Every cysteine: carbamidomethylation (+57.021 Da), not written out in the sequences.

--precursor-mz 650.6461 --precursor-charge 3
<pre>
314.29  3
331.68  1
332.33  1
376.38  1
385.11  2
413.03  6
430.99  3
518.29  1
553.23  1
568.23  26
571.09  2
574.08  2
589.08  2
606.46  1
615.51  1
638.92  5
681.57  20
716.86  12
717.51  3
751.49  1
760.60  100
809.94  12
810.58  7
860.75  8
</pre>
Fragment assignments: {"681.57": "y12^2", "716.86": "y13^2", "760.60": "y14^2", "809.94": "y15^2", "860.75": "y16^2", "568.23": "y16-H2O^3"}
Candidate: DDTVSAPGELVDGEHPRR (confidence 90%)
Modified residues: none; Formula: C80H128N26O31; Calculated monoisotopic mass: 1948.9239 Da; Mass error: -3.8 ppm; Cleavages seen: 5 of 17; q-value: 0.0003

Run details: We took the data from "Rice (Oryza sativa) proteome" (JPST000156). Origin (species): Oryza sativa. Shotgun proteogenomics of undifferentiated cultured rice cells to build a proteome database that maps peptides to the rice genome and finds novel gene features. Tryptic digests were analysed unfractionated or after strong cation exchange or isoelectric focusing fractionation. Protease for the digest: trypsin. Spectra were acquired on LTQ Orbitrap. Fragment tolerance: 0.5 m/z.